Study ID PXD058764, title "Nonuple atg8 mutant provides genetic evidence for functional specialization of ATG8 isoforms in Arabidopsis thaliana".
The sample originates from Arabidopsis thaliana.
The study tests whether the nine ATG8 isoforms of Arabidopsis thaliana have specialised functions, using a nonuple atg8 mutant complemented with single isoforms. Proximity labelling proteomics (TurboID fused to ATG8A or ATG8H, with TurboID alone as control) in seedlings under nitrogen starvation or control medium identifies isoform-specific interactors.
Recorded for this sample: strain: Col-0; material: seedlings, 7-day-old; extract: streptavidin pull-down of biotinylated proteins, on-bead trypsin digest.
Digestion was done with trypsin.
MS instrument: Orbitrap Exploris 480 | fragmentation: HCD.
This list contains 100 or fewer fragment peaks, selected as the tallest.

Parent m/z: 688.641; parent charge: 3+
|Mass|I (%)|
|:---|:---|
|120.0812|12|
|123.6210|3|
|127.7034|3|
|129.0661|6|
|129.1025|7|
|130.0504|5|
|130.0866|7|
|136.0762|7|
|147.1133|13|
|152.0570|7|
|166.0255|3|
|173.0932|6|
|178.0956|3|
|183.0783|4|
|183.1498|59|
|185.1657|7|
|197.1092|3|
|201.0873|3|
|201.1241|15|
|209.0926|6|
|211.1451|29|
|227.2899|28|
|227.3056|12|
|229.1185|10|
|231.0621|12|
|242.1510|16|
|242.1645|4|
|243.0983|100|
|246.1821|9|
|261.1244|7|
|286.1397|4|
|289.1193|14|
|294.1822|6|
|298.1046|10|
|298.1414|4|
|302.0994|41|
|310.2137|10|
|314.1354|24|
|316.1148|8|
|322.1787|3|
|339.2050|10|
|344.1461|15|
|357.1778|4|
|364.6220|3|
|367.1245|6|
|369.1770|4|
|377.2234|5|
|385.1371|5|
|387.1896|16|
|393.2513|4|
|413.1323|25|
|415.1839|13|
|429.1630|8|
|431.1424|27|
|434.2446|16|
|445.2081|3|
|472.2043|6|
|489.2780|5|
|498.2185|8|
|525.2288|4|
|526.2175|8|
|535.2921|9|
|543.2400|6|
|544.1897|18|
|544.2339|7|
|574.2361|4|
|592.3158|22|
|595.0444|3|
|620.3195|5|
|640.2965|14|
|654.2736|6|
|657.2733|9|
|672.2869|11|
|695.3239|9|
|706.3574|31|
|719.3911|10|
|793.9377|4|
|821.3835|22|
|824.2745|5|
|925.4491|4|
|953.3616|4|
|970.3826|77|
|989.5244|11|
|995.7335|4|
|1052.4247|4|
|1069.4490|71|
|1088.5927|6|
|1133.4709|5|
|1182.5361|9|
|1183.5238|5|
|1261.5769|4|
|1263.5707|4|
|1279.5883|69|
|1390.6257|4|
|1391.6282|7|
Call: (ac)-AEADDIQPIVC(mmts)DNGTGMVK (almost certain, 99%)
PTMs: acetylation on the N-terminus and methylthio (MMTS) blocking on C11 | Formula: C84H138N22O32S3 | Backbone bonds with an ion: 17 of 18 | Observed mass: 2062.901 Da
Ion assignments:
129.1025 y1-H2O
130.0866 y1-NH3
147.1133 y1
173.0932 internal-EA-CO
183.0783 internal-EA-H2O
183.1498 internal-PI-CO
201.0873 internal-EA
201.1241 internal-DI-CO
211.1451 internal-PI
229.1185 internal-DI
231.0621 internal-DD
242.1510 internal-IQ
243.0983 b2
246.1821 y2
286.1397 a3
298.1046 internal-EAD-H2O
302.0994 internal-ADD
310.2137 internal-PIV
314.1354 b3
316.1148 internal-EAD
339.2050 internal-IQP
344.1461 internal-DDI
357.1778 internal-DIQ
377.2234 y3
415.1839 internal-ADDI
429.1630 b4
431.1424 internal-EADD
434.2446 y4
472.2043 internal-DDIQ
535.2921 y5
544.1897 b5
574.2361 internal-PIVC(mmts)D
592.3158 y6
640.2965 y12++
657.2733 b6
695.3239 y13-H2O++
706.3574 y7
821.3835 y8
953.3616 y9-NH3
970.3826 y9
1052.4247 y10-NH3
1069.4490 y10
1182.5361 y11
1261.5769 y12-H2O
1279.5883 y12
1390.6257 y13-NH3